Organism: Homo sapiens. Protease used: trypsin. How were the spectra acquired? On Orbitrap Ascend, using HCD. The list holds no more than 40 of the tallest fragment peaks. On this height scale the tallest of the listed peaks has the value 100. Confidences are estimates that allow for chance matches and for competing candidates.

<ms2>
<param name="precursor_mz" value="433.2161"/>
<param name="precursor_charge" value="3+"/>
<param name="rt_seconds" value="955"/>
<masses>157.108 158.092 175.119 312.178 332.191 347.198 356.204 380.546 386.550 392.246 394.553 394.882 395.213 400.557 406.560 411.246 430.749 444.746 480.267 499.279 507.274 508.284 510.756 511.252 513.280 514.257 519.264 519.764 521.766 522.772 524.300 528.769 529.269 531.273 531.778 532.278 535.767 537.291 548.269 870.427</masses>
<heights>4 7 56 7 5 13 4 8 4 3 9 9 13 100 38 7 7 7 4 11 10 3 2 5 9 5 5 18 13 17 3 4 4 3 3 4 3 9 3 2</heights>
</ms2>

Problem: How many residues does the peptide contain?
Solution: 8 amino acid residues.

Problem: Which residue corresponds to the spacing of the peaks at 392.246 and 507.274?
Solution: The interval measures 115.028 and matches aspartate (D), residue mass 115.027.

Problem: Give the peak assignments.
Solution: y1 (175.12); y2 (312.18); y3 (411.25); b1 (392.25); b2 (507.27); b3^2+ (332.19); y1-18 (157.11); y1-17 (158.09); y4-98 (480.27); y5-98 (537.29); y6-98^2+ (347.20); b5-98^2+ (395.21); b6-98^2+ (444.75); b7-98^2+ (513.28); precursor-98^3+ (400.56)

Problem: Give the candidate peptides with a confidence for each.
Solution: (tmtpro)-SDRGS(ph)VHR
Confidence: very strong, 99%
Competing matches: n/a

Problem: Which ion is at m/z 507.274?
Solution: The annotation at m/z 507.274 is b2, which stands for the first 2 residues (SD), charge 1+.

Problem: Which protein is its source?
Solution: IQ motif and SEC7 domain-containing protein 2 (IQSEC2, Q5JU85), residues 610 to 617.

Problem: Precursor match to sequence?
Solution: m/z calculated: 433.2160. Resulting error: +0.3 ppm.